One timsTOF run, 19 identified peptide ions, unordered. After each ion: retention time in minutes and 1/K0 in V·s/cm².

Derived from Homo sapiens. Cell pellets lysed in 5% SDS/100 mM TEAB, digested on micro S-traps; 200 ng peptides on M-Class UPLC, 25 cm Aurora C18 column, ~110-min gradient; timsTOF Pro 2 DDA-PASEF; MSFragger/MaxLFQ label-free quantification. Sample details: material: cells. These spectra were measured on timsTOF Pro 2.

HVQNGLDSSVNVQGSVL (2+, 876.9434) RT 74.6 min; 1/K0 = 1.055
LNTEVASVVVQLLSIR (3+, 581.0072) RT 114.9 min; 1/K0 = 0.876
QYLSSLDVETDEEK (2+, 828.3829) RT 69.3 min; 1/K0 = 1.032
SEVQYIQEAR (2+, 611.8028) RT 48.8 min; 1/K0 = 0.912
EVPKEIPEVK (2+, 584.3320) RT 62.0 min; 1/K0 = 0.884
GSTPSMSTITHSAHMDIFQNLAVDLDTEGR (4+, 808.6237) RT 101.2 min; 1/K0 = 1.026
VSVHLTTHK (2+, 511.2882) RT 51.5 min; 1/K0 = 0.859
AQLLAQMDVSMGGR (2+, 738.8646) RT 81.1 min; 1/K0 = 0.975
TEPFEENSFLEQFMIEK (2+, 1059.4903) RT 108.3 min; 1/K0 = 1.169
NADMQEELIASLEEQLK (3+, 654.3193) RT 107.8 min; 1/K0 = 0.900
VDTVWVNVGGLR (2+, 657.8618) RT 86.4 min; 1/K0 = 0.919
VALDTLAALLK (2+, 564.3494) RT 102.3 min; 1/K0 = 0.882
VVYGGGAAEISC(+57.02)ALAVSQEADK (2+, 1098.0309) RT 90.7 min; 1/K0 = 1.183
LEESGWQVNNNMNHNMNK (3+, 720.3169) RT 53.9 min; 1/K0 = 0.868
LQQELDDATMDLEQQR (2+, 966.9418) RT 76.4 min; 1/K0 = 1.104
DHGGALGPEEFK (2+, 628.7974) RT 48.0 min; 1/K0 = 0.895
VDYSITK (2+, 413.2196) RT 40.8 min; 1/K0 = 0.747
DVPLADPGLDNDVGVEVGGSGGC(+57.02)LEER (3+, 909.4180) RT 93.8 min; 1/K0 = 1.097
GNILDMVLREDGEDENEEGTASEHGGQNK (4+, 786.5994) RT 87.9 min; 1/K0 = 0.967